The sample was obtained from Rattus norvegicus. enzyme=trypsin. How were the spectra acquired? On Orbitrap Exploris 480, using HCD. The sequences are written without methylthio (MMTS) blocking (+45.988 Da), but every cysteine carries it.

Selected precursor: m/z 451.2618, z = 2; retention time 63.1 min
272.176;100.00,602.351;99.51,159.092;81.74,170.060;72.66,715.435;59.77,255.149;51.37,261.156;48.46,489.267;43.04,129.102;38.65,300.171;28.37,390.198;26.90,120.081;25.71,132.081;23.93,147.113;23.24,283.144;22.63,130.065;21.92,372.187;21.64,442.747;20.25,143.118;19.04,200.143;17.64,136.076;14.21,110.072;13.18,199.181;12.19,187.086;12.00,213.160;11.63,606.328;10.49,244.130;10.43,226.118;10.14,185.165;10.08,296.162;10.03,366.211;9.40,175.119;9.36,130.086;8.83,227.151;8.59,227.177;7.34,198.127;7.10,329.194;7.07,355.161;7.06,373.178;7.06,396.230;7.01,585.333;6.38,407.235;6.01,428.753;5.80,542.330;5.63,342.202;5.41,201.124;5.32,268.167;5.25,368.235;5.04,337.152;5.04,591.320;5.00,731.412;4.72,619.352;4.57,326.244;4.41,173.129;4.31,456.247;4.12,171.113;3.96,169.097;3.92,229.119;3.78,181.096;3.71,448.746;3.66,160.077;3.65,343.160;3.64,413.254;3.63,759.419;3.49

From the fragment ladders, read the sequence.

The precursor ion at m/z 451.2618 carries charge 2+, so its neutral mass is 900.509 Da.

Series: y; read from: C-terminus; start: water plus a proton (19.018):
y1 147.113: +128.095 = K
y2 261.156: +114.043 = N
y3 390.198: +129.042 = E
y4 489.267: +99.069 = V
y5 602.351: +113.084 = L/I
y6 715.435: +113.084 = L/I
Delta mass, final y ion to intact peptide (MH+): 186.08 = W

b series from the N-terminal end, starting value H+ (1.007):
b2 300.171: +299.164 = a gap consistent with L/I + W
b3 413.254: +113.083 = L/I

It matches WLLVENK, which is 900.507 Da by calculation. The masses do not tell L from I, so that choice is not read from the ladders.

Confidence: 99%
Fragment annotation: 129.102 [y1-H2O]; 130.086 [y1-NH3]; 147.113 [y1]; 159.092 [immonium W]; 185.165 [internal LV-CO]; 199.181 [internal LL-CO]; 201.124 [internal VE-CO]; 213.160 [internal LV]; 227.177 [internal LL]; 229.119 [internal VE]; 244.130 [y2-NH3]; 261.156 [y2]; 272.176 [a2]; 300.171 [b2]; 326.244 [internal LLV]; 342.202 [internal LVE]; 343.160 [internal VEN]; 372.187 [y3-H2O]; 390.198 [y3]; 413.254 [b3]; 442.747 [precursor-NH3²⁺]; 456.247 [internal LVEN]; 489.267 [y4]; 602.351 [y5]; 715.435 [y6]